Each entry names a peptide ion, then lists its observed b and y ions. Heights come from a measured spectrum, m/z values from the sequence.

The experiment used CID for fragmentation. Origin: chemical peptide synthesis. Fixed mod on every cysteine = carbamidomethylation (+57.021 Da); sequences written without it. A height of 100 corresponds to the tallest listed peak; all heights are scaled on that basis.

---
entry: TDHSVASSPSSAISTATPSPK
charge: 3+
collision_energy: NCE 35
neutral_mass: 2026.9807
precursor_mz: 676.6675
mz: [1327.612, 1240.580, 1146.600, 1127.496, 1059.568, 1056.459, 972.536, 969.427, 941.445, 906.460, 901.499, 892.919, 849.402, 800.876, 794.415, 788.415, 785.342, 750.352, 714.834, 709.362, 701.383, 698.310, 665.846, 622.330, 620.794, 611.278, 600.335, 564.252, 540.241, 530.288, 529.298, 485.217, 451.253, 441.173, 428.250, 393.175, 354.141, 351.195, 349.659, 331.198, 270.624, 265.153, 244.166, 217.082]
int: [1, 1, 1, 8, 1, 2, 2, 2, 4, 3, 16, 18, 5, 44, 2, 44, 3, 51, 14, 1, 17, 7, 5, 15, 62, 3, 24, 26, 3, 18, 100, 2, 2, 1, 20, 2, 1, 1, 1, 3, 1, 1, 5, 1]
ion: ["b14", "b13", "y12", "b12", "y11", "b11", "y10", "b10", "b20^2", "y19^2", "y9", "b19^2", "b18^2", "b17^2", "y17^2", "y8", "b8", "b16^2", "b15^2", "y15^2", "y7", "b7", "y14^2", "y13^2", "b13^2", "b6", "y6", "b12^2", "b5", "y11^2", "y5", "b10^2", "y9^2", "b4", "y4", "b8^2", "b3", "y7^2", "b7^2", "y3", "b5^2", "y5^2", "y2", "b2"]

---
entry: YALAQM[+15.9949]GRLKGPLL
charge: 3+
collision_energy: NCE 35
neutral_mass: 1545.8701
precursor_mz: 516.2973
mz: [1020.530, 1000.597, 853.562, 751.344, 708.395, 694.323, 692.411, 656.892, 651.853, 640.439, 603.327, 600.350, 574.816, 564.832, 547.287, 527.355, 510.768, 500.802, 454.226, 427.285, 419.229, 399.260, 348.192, 342.239, 245.186, 235.108]
int: [1, 1, 1, 1, 4, 1, 13, 100, 1, 1, 1, 32, 1, 11, 1, 1, 2, 2, 1, 2, 2, 1, 3, 1, 1, 10]
ion: ["b9", "y9", "y8", "b7", "b13^2", "b6", "y13^2", "y12^2", "b12^2", "y6", "b11^2", "y11^2", "b10^2", "y10^2", "b5", "y5", "b9^2", "y9^2", "b8^2", "y8^2", "b4", "y4", "b3", "y3", "y2", "b2"]

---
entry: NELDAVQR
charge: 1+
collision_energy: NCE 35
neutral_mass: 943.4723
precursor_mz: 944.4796
mz: [830.437, 770.368, 701.394, 642.309, 588.310, 543.241, 473.283, 472.204, 402.246, 357.177, 303.178]
int: [2, 1, 40, 4, 5, 4, 100, 3, 2, 2, 1]
ion: ["y7", "b7", "y6", "b6", "y5", "b5", "y4", "b4", "y3", "b3", "y2"]

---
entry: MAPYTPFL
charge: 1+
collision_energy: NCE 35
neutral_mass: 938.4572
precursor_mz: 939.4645
mz: [808.424, 808.370, 737.387, 661.301, 640.334, 564.249, 477.271, 463.201, 376.223, 300.138, 279.170]
int: [15, 15, 100, 2, 1, 38, 8, 1, 24, 1, 1]
ion: ["y7", "b7", "y6", "b6", "y5", "b5", "y4", "b4", "y3", "b3", "y2"]

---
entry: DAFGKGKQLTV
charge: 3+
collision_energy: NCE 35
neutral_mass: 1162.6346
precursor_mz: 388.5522
mz: [773.488, 704.373, 645.393, 588.372, 576.278, 524.811, 523.785, 519.256, 489.293, 473.261, 460.277, 416.719, 415.758, 387.248, 334.140, 332.218, 323.200, 260.132, 219.134, 187.071, 118.086]
int: [1, 1, 1, 1, 1, 3, 28, 1, 100, 3, 1, 1, 21, 1, 5, 10, 1, 1, 6, 18, 4]
ion: ["y7", "b7", "y6", "y5", "b6", "y10^2", "b10^2", "b5", "y9^2", "b9^2", "y4", "b8^2", "y8^2", "y7^2", "b3", "y3", "y6^2", "b5^2", "y2", "b2", "y1"]

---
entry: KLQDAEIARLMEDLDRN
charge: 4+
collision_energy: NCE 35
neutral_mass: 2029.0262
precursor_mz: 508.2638
mz: [1232.605, 1025.574, 1005.467, 951.473, 892.383, 871.443, 869.473, 798.436, 773.388, 761.342, 757.388, 737.870, 699.874, 685.352, 673.348, 635.353, 634.651, 633.332, 632.300, 616.806, 581.298, 581.288, 569.833, 556.309, 554.270, 542.956, 517.273, 513.291, 503.237, 492.249, 485.272, 449.235, 446.695, 435.240, 423.904, 411.540, 404.189, 399.721, 387.861, 381.175, 380.224, 370.245, 343.179, 342.529, 316.654, 289.162, 278.658, 259.140, 243.140, 242.186, 202.598, 185.626, 145.085]
int: [1, 1, 1, 1, 1, 1, 1, 3, 2, 6, 100, 17, 19, 29, 43, 16, 4, 12, 14, 32, 9, 9, 12, 11, 2, 19, 9, 2, 1, 7, 10, 28, 2, 5, 3, 1, 47, 9, 1, 4, 2, 4, 9, 1, 7, 4, 4, 6, 9, 1, 1, 1, 1]
ion: ["y10", "b9", "y8", "y16^2", "y7", "b15^2", "b8", "b7", "y13^2", "y6", "b13^2", "y12^2", "b12^2", "b6", "y11^2", "b11^2", "y16^3", "b16^3", "y5", "y10^2", "b15^3", "y9^2", "b10^2", "b5", "y14^3", "b14^3", "y4", "b9^2", "y8^2", "y12^3", "b4", "y11^3", "y7^2", "b8^2", "b11^3", "y10^3", "y3", "b7^2", "y9^3", "y6^2", "b10^3", "b3", "b6^2", "b9^3", "y5^2", "y2", "b5^2", "y4^2", "b4^2", "b2", "y3^2", "b3^2", "y2^2"]

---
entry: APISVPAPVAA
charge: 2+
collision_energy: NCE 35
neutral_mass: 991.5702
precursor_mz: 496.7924
mz: [921.540, 903.530, 832.493, 824.488, 733.424, 711.404, 636.372, 624.372, 565.334, 525.303, 468.282, 428.250, 369.213, 357.213, 282.181, 260.160, 169.097, 161.092]
int: [1, 18, 69, 1, 7, 7, 54, 4, 2, 100, 99, 5, 4, 47, 5, 1, 3, 15]
ion: ["y10", "b10", "b9", "y9", "b8", "y8", "b7", "y7", "b6", "y6", "b5", "y5", "b4", "y4", "b3", "y3", "b2", "y2"]

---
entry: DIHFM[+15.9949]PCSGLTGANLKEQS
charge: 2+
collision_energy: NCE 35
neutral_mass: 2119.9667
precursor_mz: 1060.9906
mz: [1892.863, 1758.830, 1755.804, 1630.735, 1608.736, 1517.651, 1461.700, 1403.608, 1364.647, 1332.571, 1275.550, 1204.617, 1174.502, 1117.585, 1008.469, 1004.396, 1003.477, 947.479, 946.935, 944.440, 917.364, 879.919, 878.406, 846.432, 815.871, 804.871, 789.410, 759.329, 757.334, 731.354, 718.373, 702.308, 660.281, 638.278, 604.330, 602.812, 559.296, 531.213, 513.246, 491.246, 474.243, 366.177, 363.151]
int: [1, 5, 9, 18, 18, 12, 79, 20, 3, 5, 15, 8, 22, 11, 100, 23, 74, 100, 100, 52, 7, 4, 8, 21, 24, 1, 4, 3, 2, 3, 17, 5, 52, 2, 8, 1, 1, 1, 22, 14, 1, 19, 2]
ion: ["y17", "b16", "y16", "b15", "y15", "b14", "y14", "b13", "y13", "b12", "b11", "y12", "b10", "y11", "b18^2", "b8", "y18^2", "y9", "y17^2", "b17^2", "b7", "b16^2", "y16^2", "y8", "b15^2", "y15^2", "y7", "b14^2", "b6", "y14^2", "y6", "b13^2", "b5", "b11^2", "y5", "y12^2", "y11^2", "b9^2", "b4", "y4", "y9^2", "b3", "y3"]